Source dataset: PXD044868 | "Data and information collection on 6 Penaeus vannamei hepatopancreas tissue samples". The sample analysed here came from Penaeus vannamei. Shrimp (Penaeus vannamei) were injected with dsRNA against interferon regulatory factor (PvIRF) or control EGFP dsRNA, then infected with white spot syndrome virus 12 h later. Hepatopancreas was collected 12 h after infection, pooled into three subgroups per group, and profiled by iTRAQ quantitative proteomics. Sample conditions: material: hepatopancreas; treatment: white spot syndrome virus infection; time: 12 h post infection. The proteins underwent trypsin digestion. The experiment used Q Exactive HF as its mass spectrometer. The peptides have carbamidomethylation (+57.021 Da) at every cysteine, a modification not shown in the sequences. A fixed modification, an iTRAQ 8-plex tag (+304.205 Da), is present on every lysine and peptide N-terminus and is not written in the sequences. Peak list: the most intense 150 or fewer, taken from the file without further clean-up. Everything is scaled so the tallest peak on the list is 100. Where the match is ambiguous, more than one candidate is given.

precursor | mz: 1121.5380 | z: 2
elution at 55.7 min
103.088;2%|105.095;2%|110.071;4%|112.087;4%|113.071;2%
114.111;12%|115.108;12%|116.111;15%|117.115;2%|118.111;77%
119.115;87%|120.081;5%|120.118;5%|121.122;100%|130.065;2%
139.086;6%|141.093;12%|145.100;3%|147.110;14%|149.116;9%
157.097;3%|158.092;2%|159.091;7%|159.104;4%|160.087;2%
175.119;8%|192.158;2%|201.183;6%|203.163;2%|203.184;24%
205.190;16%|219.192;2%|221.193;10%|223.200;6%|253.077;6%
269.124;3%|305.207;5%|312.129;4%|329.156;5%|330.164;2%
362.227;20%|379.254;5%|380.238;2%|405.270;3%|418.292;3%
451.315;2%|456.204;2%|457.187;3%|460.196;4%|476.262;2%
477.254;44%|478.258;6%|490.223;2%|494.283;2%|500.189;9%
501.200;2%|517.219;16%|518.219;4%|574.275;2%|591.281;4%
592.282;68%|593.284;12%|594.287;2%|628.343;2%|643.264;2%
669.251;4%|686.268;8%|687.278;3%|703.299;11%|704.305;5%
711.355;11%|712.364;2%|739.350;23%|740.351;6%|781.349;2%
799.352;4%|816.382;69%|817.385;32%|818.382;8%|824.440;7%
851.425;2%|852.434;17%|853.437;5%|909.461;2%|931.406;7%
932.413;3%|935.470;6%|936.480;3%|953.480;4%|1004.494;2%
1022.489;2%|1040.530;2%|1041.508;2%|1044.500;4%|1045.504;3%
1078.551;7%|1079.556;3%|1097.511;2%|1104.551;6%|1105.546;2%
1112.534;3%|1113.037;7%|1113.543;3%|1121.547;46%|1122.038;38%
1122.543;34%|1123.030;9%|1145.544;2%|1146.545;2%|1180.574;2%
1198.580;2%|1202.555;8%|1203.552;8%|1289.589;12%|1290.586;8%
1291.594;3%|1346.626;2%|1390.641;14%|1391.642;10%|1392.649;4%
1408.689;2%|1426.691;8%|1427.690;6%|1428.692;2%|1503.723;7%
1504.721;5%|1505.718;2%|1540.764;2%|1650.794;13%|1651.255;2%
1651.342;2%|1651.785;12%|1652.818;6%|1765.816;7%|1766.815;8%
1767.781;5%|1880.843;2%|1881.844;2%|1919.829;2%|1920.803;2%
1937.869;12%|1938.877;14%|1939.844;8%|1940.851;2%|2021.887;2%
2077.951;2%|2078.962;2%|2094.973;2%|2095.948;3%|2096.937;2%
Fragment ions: 175.119 is y1 +R, 329.156 is y3 +N[-17.0265]G, 460.196 is y4 +M, 517.219 is y5 +G, 703.299 is y6 +W, 816.382 is y7 +L, 931.406 is y8 +D, 1044.500 is y9 +L, 1145.544 is y10 +T, 1202.555 is y11 +G, 1289.589 is y12 +S, 1390.641 is y13 +T, 1503.723 is y14 +L, 1650.794 is y15 +F, 1765.816 is y16 +D, 1880.843 is y17 +D, 362.227 is b1 +G, 477.254 is b2 +D, 592.282 is b3 +D, 739.350 is b4 +F, 852.434 is b5 +L, 953.480 is b6 +T, 1040.530 is b7 +S, 1198.580 is b9 +GT, 1426.691 is b11 +LD, 158.092 is y1-17, 312.129 is y3-17, 500.189 is y5-17, 686.268 is y6-17, 799.352 is y7-17, 574.275 is b3-18, 935.470 is b6-18, 1022.489 is b7-18, 1180.574 is b9-18, 1408.689 is b11-18, 711.355 is a4, 824.440 is a5, 1112.534 is parent-18(2+), 1113.037 is parent-17(2+), 330.164 is internal TLD, 112.087 is immonium R-17, 159.091 is immonium W, 114.111 is reporter ion, 115.108 is reporter ion, 116.111 is reporter ion, 117.115 is reporter ion, 118.111 is reporter ion, 119.115 is reporter ion, 120.118 is reporter ion, 121.122 is reporter ion, 478.258 is b2 M+1, 518.219 is y5 M+1, 593.284 is b3 M+1, 594.287 is b3 M+2, 704.305 is y6 M+1, 712.364 is a4 M+1, 740.351 is b4 M+1, 817.385 is y7 M+1, 818.382 is y7 M+2, 853.437 is b5 M+1, 932.413 is y8 M+1, 936.480 is b6-18 M+1, 1045.504 is y9 M+1, 1113.543 is parent-17(2+) M+1, 1146.545 is y10 M+1, 1203.552 is y11 M+1, 1290.586 is y12 M+1, 1291.594 is y12 M+2, 1391.642 is y13 M+1, 1392.649 is y13 M+2, 1427.690 is b11 M+1, 1428.692 is b11 M+2, 1504.721 is y14 M+1, 1505.718 is y14 M+2, 1651.785 is y15 M+1, 1766.815 is y16 M+1, 1881.844 is y17 M+1
Best match: GDDFLTSGTLDLWGMN[-17.0265]GR (75%)